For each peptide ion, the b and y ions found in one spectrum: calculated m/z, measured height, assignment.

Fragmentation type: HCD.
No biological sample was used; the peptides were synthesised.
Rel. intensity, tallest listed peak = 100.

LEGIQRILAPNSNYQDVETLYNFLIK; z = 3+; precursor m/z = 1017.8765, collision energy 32
[147.113]=20 = y1;
[243.134]=13 = b2;
[260.197]=12 = y2;
[300.155]=13 = b3;
[373.281]=10 = y3;
[520.349]=14 = y4;
[634.392]=19 = y5;
[697.399]=10 = b6;
[785.423]=9 = b14(2+);
[797.456]=28 = y6;
[810.483]=16 = b7;
[910.540]=14 = y7;
[923.567]=43 = b8;
[994.604]=100 = b9;
[1011.587]=16 = y8;
[1140.630]=24 = y9;
[1205.700]=10 = b11;
[1292.732]=7 = b12;
[1354.725]=18 = y11;
[1406.775]=14 = b13;
[1482.784]=10 = y12;
[1569.838]=7 = b14

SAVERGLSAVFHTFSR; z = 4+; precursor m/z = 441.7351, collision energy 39
[159.076]=29 = b2;
[175.119]=36 = y1;
[258.145]=7 = b3;
[262.151]=7 = y2;
[324.167]=25 = y5(2+);
[397.701]=5 = y6(2+);
[409.219]=28 = y3;
[510.267]=100 = y4;
[543.289]=4 = b5;
[600.310]=3 = b6;
[647.326]=51 = y5;
[713.394]=50 = b7;
[794.394]=35 = y6;
[795.407]=11 = b15(2+);
[893.463]=6 = y7;
[1051.532]=3 = y9

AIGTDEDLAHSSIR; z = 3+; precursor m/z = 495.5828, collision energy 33
[175.119]=18 = y1;
[185.128]=34 = b2;
[242.150]=5 = b3;
[288.203]=3 = y2;
[300.167]=14 = y5(2+);
[335.685]=6 = y6(2+);
[343.198]=1 = b4;
[375.235]=12 = y3;
[392.227]=12 = y7(2+);
[449.741]=11 = y8(2+);
[458.225]=1 = b5;
[462.267]=46 = y4;
[514.262]=17 = y9(2+);
[571.775]=28 = y10(2+);
[599.326]=63 = y5;
[622.299]=16 = y11(2+);
[650.810]=100 = y12(2+);
[670.363]=56 = y6;
[702.294]=3 = b7;
[707.352]=2 = y13(2+);
[783.447]=19 = y7;
[898.474]=18 = y8;
[1027.517]=6 = y9;
[1110.506]=1 = b11;
[1142.544]=7 = y10

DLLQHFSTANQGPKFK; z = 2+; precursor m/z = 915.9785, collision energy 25
[147.113]=15 = y1;
[294.181]=10 = y2;
[342.202]=39 = b3;
[470.261]=11 = b4;
[519.329]=23 = y4;
[576.350]=34 = y5;
[607.320]=58 = b5;
[681.352]=100 = y12(2+);
[704.409]=10 = y6;
[745.381]=90 = y13(2+);
[754.388]=74 = b6;
[801.923]=75 = y14(2+);
[818.452]=23 = y7;
[841.420]=32 = b7;
[842.926]=73 = b15(2+);
[858.465]=93 = y15(2+);
[889.489]=25 = y8;
[990.537]=33 = y9;
[1077.569]=80 = y10;
[1127.548]=19 = b10;
[1224.637]=70 = y11;
[1255.607]=14 = b11;
[1312.628]=13 = b12;
[1361.696]=35 = y12

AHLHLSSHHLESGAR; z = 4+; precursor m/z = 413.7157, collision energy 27
[175.119]=24 = y1;
[209.103]=22 = b2;
[230.127]=10 = b4(2+);
[322.187]=16 = b3;
[340.842]=22 = b9(3+);
[385.201]=43 = y7(2+);
[390.210]=59 = y4;
[398.539]=16 = y11(3+);
[421.551]=26 = b11(3+);
[442.230]=22 = b8(2+);
[444.225]=31 = y12(3+);
[453.731]=14 = y8(2+);
[459.246]=40 = b4;
[481.920]=50 = y13(3+);
[497.247]=45 = y9(2+);
[510.760]=30 = b9(2+);
[519.252]=65 = y5;
[527.606]=40 = y14(3+);
[540.763]=100 = y10(2+);
[597.305]=24 = y11(2+);
[632.336]=46 = y6;
[665.834]=13 = y12(2+);
[769.395]=19 = y7

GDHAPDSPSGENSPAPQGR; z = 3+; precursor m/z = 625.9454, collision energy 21
[175.119]=1 = y1;
[229.130]=15 = y4(2+);
[232.140]=5 = y2;
[310.115]=2 = b3;
[313.174]=36 = y6(2+);
[356.690]=11 = y7(2+);
[360.199]=1 = y3;
[381.152]=7 = b4;
[413.712]=6 = y8(2+);
[432.678]=2 = b9(2+);
[457.252]=21 = y4;
[461.188]=2 = b10(2+);
[478.233]=3 = y9(2+);
[506.744]=3 = y10(2+);
[525.710]=15 = b11(2+);
[528.289]=3 = y5;
[582.731]=19 = b12(2+);
[593.231]=3 = b6;
[598.786]=10 = y12(2+);
[625.342]=100 = y6;
[674.774]=2 = b14(2+);
[680.263]=8 = b7;
[710.292]=9 = b15(2+);
[712.374]=14 = y7;
[822.848]=1 = b17(2+);
[826.417]=10 = y8;
[864.348]=5 = b9;
[921.370]=3 = b10;
[955.459]=2 = y9;
[1050.412]=8 = b11;
[1164.455]=4 = b12;
[1251.487]=10 = b13;
[1419.577]=3 = b15

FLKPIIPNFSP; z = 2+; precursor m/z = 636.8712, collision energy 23
[116.071]=72 = y1;
[203.103]=53 = y2;
[261.160]=10 = b2;
[350.171]=4 = y3;
[389.255]=9 = b3;
[405.268]=1 = b7(2+);
[462.289]=8 = b8(2+);
[464.214]=1 = y4;
[535.823]=50 = b9(2+);
[561.267]=72 = y5;
[563.337]=1 = y10(2+);
[579.340]=63 = b10(2+);
[599.392]=8 = b5;
[674.351]=5 = y6;
[712.476]=100 = b6;
[809.528]=2 = b7;
[884.488]=19 = y8;
[923.571]=23 = b8;
[1012.583]=13 = y9;
[1070.640]=43 = b9;
[1157.672]=80 = b10

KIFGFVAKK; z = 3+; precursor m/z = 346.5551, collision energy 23
[147.113]=14 = y1;
[173.626]=7 = y3(2+);
[223.160]=17 = y4(2+);
[242.186]=2 = b2;
[275.208]=13 = y2;
[296.694]=5 = y5(2+);
[325.205]=4 = y6(2+);
[346.245]=100 = y3;
[346.710]=1 = b6(2+);
[389.255]=2 = b3;
[398.739]=35 = y7(2+);
[445.313]=48 = y4;
[446.276]=24 = b4;
[455.281]=24 = y8(2+);
[592.382]=7 = y5;
[593.345]=51 = b5;
[649.403]=28 = y6;
[692.413]=3 = b6;
[763.450]=1 = b7;
[796.472]=13 = y7

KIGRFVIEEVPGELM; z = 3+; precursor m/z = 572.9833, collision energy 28
[150.058]=63 = y1;
[263.142]=32 = y2;
[407.769]=1 = b7(2+);
[472.290]=1 = b8(2+);
[536.811]=18 = b9(2+);
[546.259]=8 = y5;
[586.345]=58 = b10(2+);
[634.872]=4 = b11(2+);
[663.382]=16 = b12(2+);
[701.446]=1 = b6;
[727.904]=100 = b13(2+);
[784.446]=27 = b14(2+);
[814.530]=2 = b7;
[943.572]=2 = b8;
[1072.615]=5 = b9;
[1171.683]=29 = b10;
[1454.800]=1 = b13

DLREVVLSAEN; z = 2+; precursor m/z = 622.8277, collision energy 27
[133.061]=100 = y1;
[229.118]=2 = b2;
[262.103]=40 = y2;
[333.140]=18 = y3;
[356.703]=3 = b6(2+);
[385.219]=3 = b3;
[413.245]=7 = b7(2+);
[420.173]=27 = y4;
[456.761]=12 = b8(2+);
[492.280]=5 = b9(2+);
[514.262]=3 = b4;
[533.257]=18 = y5;
[556.801]=4 = b10(2+);
[613.330]=25 = b5;
[632.325]=5 = y6;
[712.399]=65 = b6;
[825.483]=97 = b7;
[912.515]=51 = b8;
[983.552]=75 = b9;
[1016.537]=2 = y9;
[1112.595]=74 = b10

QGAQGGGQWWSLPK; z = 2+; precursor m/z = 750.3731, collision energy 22
[147.113]=1 = y1;
[186.087]=8 = b2;
[244.166]=100 = y2;
[257.124]=23 = b3;
[357.250]=13 = y3;
[385.183]=15 = b4;
[442.204]=4 = b5;
[444.282]=29 = y4;
[499.226]=1 = b6;
[556.247]=4 = b7;
[622.315]=12 = y11(2+);
[630.361]=20 = y5;
[657.833]=10 = y12(2+);
[684.306]=3 = b8;
[686.344]=4 = y13(2+);
[816.440]=15 = y6;
[870.385]=4 = b9;
[944.499]=5 = y7;
[1001.520]=12 = y8;
[1056.465]=5 = b10;
[1058.542]=23 = y9;
[1115.563]=58 = y10;
[1143.497]=1 = b11;
[1243.622]=15 = y11;
[1256.581]=15 = b12;
[1314.659]=3 = y12;
[1371.680]=1 = y13

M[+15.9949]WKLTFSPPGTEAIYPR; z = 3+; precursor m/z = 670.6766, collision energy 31
[175.119]=3 = y1;
[272.172]=6 = y2;
[334.122]=5 = b2;
[435.235]=11 = y3;
[455.728]=3 = b7(2+);
[502.264]=16 = y9(2+);
[504.255]=7 = b8(2+);
[548.319]=9 = y4;
[550.790]=100 = y10(2+);
[575.301]=3 = b4;
[594.306]=1 = y11(2+);
[619.356]=18 = y5;
[676.349]=4 = b5;
[748.399]=10 = y6;
[823.417]=4 = b6;
[849.446]=5 = y7;
[906.468]=18 = y8;
[910.449]=18 = b7;
[1003.521]=57 = y9;
[1100.573]=7 = y10

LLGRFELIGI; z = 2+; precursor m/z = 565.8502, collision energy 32
[132.102]=16 = y1;
[189.123]=45 = y2;
[227.175]=6 = b2;
[284.197]=1 = b3;
[302.207]=5 = y3;
[358.708]=4 = b6(2+);
[415.250]=3 = b7(2+);
[440.298]=4 = b4;
[500.303]=1 = b9(2+);
[587.366]=1 = b5;
[716.409]=50 = b6;
[829.493]=100 = b7;
[904.525]=24 = y8;
[942.577]=52 = b8;
[999.599]=25 = b9;
[1017.609]=7 = y9

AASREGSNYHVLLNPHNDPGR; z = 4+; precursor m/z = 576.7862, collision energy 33
[143.081]=2 = b2;
[175.119]=8 = y1;
[329.193]=100 = y3;
[348.165]=9 = y6(2+);
[396.691]=23 = y7(2+);
[444.220]=6 = y4;
[453.712]=5 = y8(2+);
[456.909]=14 = y12(3+);
[468.712]=3 = b9(2+);
[510.254]=4 = y9(2+);
[537.242]=40 = b10(2+);
[558.263]=32 = y5;
[566.797]=10 = y10(2+);
[572.279]=9 = b6;
[586.776]=31 = b11(2+);
[616.331]=12 = y11(2+);
[620.975]=5 = b17(3+);
[643.318]=22 = b12(2+);
[659.311]=30 = b7;
[659.317]=30 = b18(3+);
[684.860]=7 = y12(2+);
[692.344]=2 = y18(3+);
[695.322]=9 = y6;
[699.860]=12 = b13(2+);
[756.881]=28 = b14(2+);
[773.354]=17 = b8;
[792.375]=17 = y7;
[805.408]=6 = b15(2+);
[906.418]=4 = y8;
[936.417]=25 = b9;
[1019.502]=2 = y9;
[1073.476]=5 = b10